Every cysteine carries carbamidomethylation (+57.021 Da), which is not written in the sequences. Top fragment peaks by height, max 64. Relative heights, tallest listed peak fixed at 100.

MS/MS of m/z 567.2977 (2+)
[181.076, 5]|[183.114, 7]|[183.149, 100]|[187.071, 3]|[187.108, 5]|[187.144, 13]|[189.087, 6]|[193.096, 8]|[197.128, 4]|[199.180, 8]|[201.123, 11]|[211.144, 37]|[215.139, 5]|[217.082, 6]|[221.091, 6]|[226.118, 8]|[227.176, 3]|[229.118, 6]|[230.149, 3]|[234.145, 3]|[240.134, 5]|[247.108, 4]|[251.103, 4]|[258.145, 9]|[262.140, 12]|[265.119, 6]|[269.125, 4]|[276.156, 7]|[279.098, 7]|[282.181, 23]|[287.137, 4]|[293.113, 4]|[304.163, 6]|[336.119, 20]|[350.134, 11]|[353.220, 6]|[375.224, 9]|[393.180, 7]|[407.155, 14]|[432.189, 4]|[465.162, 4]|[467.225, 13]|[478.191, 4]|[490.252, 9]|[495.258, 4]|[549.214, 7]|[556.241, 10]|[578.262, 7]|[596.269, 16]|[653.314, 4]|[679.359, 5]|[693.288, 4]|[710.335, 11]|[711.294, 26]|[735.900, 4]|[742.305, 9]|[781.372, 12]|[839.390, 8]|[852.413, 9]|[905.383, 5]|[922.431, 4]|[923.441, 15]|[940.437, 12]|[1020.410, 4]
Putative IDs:
- (+26.02)-ALAAAGYDVEK - highly likely
Calculated monoisotopic mass: 1132.5764 Da; Mass error: +3.9 ppm; Explained intensity: 53%; Bonds covered: 8 of 10; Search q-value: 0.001; Order not shown by the fragments: A1-L2, E10-K11
Peaks accounted for:
183.149,a2+
211.144,b2+
282.181,b3+
336.119,int. GYD
923.441,y9+
407.155,int. AGYD
781.372,y7+
710.335,y6+
201.123,int. VE-CO
375.224,y3+
258.145,y2-H2O+
852.413,y8+
490.252,y4+
193.096,int. GY-CO
279.098,int. YD
276.156,y2+
221.091,int. GY
353.220,b4+
229.118,int. VE
251.103,int. YD-CO
653.314,y5+

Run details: The peptides come from proteins digested with trypsin. Instrument and fragmentation method: Q Exactive, HCD.